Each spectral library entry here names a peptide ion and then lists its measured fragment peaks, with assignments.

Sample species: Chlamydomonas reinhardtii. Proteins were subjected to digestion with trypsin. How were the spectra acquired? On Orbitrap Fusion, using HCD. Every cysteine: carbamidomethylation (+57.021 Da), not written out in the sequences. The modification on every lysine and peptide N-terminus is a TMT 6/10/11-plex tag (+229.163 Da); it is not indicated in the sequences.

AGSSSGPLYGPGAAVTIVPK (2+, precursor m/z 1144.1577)
173.4675 (2.30)
212.1031 (1.51) int. GPG
230.1705 (11.99) cleaved tag
273.2136 (1.59) a1
283.1401 (1.77) int. GPGA
297.1569 (2.81) int. PGAA
301.2073 (3.66) b1
354.1773 (3.06)
358.2278 (2.08) b2
376.2757 (6.58) y1
396.2233 (1.94) int. PGAAV
437.2157 (1.73)
445.2616 (4.16) b3
453.2422 (2.33)
472.3252 (2.60)
473.3288 (100.00) y2
479.2632 (2.69)
497.2729 (1.75) int. PGAAVT
525.2785 (3.25)
532.2930 (5.51) b4
536.2842 (2.60)
553.7888 (3.68)
572.3980 (20.32) y3
591.3292 (2.56) a5
592.3440 (1.84)
601.3167 (1.67) b5-H2O
619.3259 (7.93) b5
630.8248 (5.64)
666.3456 (7.15)
667.3592 (1.63)
676.3481 (13.73) b6
685.4831 (4.89) y4
701.8643 (4.52)
709.4227 (1.58)
766.4506 (2.46)
773.4037 (2.53) b7
786.5322 (9.47) y5
801.9263 (2.81)
858.4911 (10.21) a8
885.6169 (3.68)
886.4812 (27.12) b8
956.6363 (3.96) y7
1021.5513 (10.40) a9
1031.5300 (1.53) b9-H2O
1049.5477 (43.19) b9
1106.5676 (26.86) b10
1135.1649 (2.56)
1135.6588 (5.70)
1181.7512 (6.36) y10
1238.7664 (9.80) y11
1260.6179 (2.68)
1261.6417 (1.81)
1303.6885 (2.49) a13
1331.6829 (6.91) b13
1401.8337 (2.08) y12
1402.7170 (8.58) b14
1501.7896 (6.26) b15
1502.7726 (4.99)
1584.8047 (1.79)
1602.8378 (5.04) b16
1697.8817 (1.53)
1715.9207 (3.27) b17
1716.9197 (3.85) b17 13C
1814.9978 (4.94) b18
Certainty: 0.99

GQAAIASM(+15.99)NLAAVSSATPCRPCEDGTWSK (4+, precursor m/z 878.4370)
173.4660 (9.92)
217.0642 (6.27)
230.1706 (8.32) cleaved tag
262.0850 (8.57) int. M(+15.99)N
335.7080 (8.17)
349.1187 (13.52) int. SM(+15.99)N
371.2260 (13.95)
376.2752 (8.44) y1
405.7374 (6.11)
414.7437 (5.29)
415.2506 (4.97) b2
420.1576 (9.79) int. ASM(+15.99)N
463.3084 (10.21) y2
479.2552 (17.27)
486.2910 (7.37) b3
531.2847 (4.07)
533.2390 (8.61)
536.2764 (8.34)
545.2820 (24.56)
557.3252 (35.88) b4
569.8260 (9.19)
577.3243 (4.97)
579.3163 (4.11)
587.8293 (4.15)
592.8217 (4.62)
601.3235 (5.34)
601.8250 (81.38)
628.8340 (6.87)
637.3431 (16.45)
642.4145 (4.22) a5
649.3844 (5.81) y3
670.4103 (59.51) b5
672.8648 (5.62)
673.3577 (4.01)
741.4475 (65.38) b6
807.4581 (25.45) y5
810.4727 (9.77) b7-H2O
814.4700 (37.76)
828.4810 (22.50) b7
852.8909 (4.32) y12-NH3++
861.4021 (47.34) y12++
889.9072 (4.65)
911.9258 (26.49) y13++
947.4442 (29.90) y14++
975.5105 (10.89) b8
981.9564 (4.88) y15-H2O++
990.9595 (39.64) y15++
1025.4662 (10.62) y16-H2O++
1033.9777 (7.21)
1034.4766 (100.00) y16++
1074.9988 (6.60) y17-H2O++
1084.0110 (45.31) y17++
1089.5588 (19.24) b9
1110.5311 (6.54) y18-H2O++
1119.0350 (3.98)
1119.5328 (53.89) y18++
1121.0017 (6.62)
1146.0482 (8.56) y19-H2O++
1154.5417 (5.66)
1155.0540 (55.54) y19++
1156.5179 (10.75)
1211.5918 (5.76) y20++
1268.5985 (5.49)
1308.6050 (8.73) y9
Certainty: 0.99

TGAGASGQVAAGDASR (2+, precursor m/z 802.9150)
110.6331 (4.13)
113.9453 (4.62)
132.0819 (5.14)
154.1329 (5.64)
167.5836 (5.28)
173.0524 (5.25)
173.1494 (12.10)
173.4633 (30.41)
173.4825 (34.62)
175.1177 (20.50) y1
191.9581 (9.35)
200.7225 (9.71)
204.0862 (13.58)
230.1696 (33.71) cleaved tag
245.1255 (12.05) y2-NH3
272.7845 (5.60)
273.0353 (10.12)
303.2222 (11.64) a1
326.6348 (10.18)
331.2202 (23.46) b1
333.1881 (85.95) y3
360.9908 (10.18)
388.2419 (14.46) b2
459.2810 (25.15) b3
470.1951 (11.48)
496.7808 (11.58)
555.7443 (11.11)
587.3417 (18.40) b5
674.3718 (14.87) b6
690.4496 (6.06)
690.4708 (6.87)
731.3768 (11.42) b7
739.3854 (11.77)
740.8466 (13.98)
742.6520 (10.24)
756.3448 (10.71)
767.9230 (10.00)
780.9032 (17.26)
781.3948 (11.71)
793.9078 (53.27) parent-H2O++
859.4489 (53.60) b8
860.4678 (13.30)
864.8113 (10.40)
958.5151 (28.24) b9
968.5186 (11.85)
1018.4876 (18.44) y11
1029.5453 (23.94) b10
1089.5525 (12.31)
1100.5895 (15.10) b11
1146.5386 (27.50) y13
1217.5933 (11.55) y14
1255.6274 (13.20) b13-NH3
1256.5693 (11.23)
1272.6349 (51.48) b13
1274.5858 (46.43) y15
1275.6128 (20.71)
1375.6512 (20.90)
1432.6469 (12.37)
1447.6952 (32.62)
1448.6985 (34.86)
1449.7047 (100.00)
1451.6799 (15.20)
1483.8423 (13.81)
1557.5518 (10.93)
Certainty: 0.99